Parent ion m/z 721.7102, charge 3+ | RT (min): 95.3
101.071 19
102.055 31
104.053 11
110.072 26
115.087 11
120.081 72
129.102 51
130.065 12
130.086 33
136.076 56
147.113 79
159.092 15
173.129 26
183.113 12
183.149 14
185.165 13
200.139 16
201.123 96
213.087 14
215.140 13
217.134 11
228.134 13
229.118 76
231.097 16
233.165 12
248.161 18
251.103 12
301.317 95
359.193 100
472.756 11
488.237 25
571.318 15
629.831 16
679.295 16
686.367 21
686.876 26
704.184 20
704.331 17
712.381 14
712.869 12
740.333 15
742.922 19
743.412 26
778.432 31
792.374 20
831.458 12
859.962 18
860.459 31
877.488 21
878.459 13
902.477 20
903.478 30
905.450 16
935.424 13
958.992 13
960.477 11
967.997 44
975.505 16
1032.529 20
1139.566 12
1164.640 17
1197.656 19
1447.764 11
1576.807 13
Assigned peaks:
| m/z | ion |
|---|---|
| 147.113 | y(1) |
| 359.193 | y(3) |
| 629.831 | y(12)(2+) |
| 686.367 | y(13)(2+) |
| 742.922 | y(14)(2+) |
| 778.432 | y(15)(2+) |
| 859.962 | y(16)(2+) |
| 903.478 | y(17)(2+) |
| 967.997 | y(18)(2+) |
| 1032.529 | y(19)(2+) |
| 229.118 | b(2) |
| 679.295 | b(6) |
| 792.374 | b(7) |
| 905.450 | b(8) |
| 129.102 | y(1)-H2O |
| 130.086 | y(1)-NH3 |
| 958.992 | y(18)-H2O(2+) |
| 201.123 | a(2) |
| 213.087 | int PD |
| 251.103 | int SY |
| 101.071 | Q immonium |
| 102.055 | E immonium |
| 136.076 | Y immonium |
| 860.459 | y(16)(2+) iso1 |
ID: VEESYALLCQRLAGSALPDK (confidence 0.99)
Molecular formula: C94H155N25O31S
Theoretical neutral mass: 2162.1042 Da
Matched intensity: 53%
Cleavages seen: 10 of 19
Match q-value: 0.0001
Organism: Mus musculus
Precursor neutral mass: 2162.109 Da

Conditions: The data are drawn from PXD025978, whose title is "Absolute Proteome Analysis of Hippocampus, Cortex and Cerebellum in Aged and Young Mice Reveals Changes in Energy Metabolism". Organism(s): Mus musculus. Recorded for this sample: strain: C57BL/10J; extract: SDS lysate, MED FASP LysC and trypsin digest. Proteins were digested with trypsin. MS/MS on Q Exactive HF, fragmentation by HCD.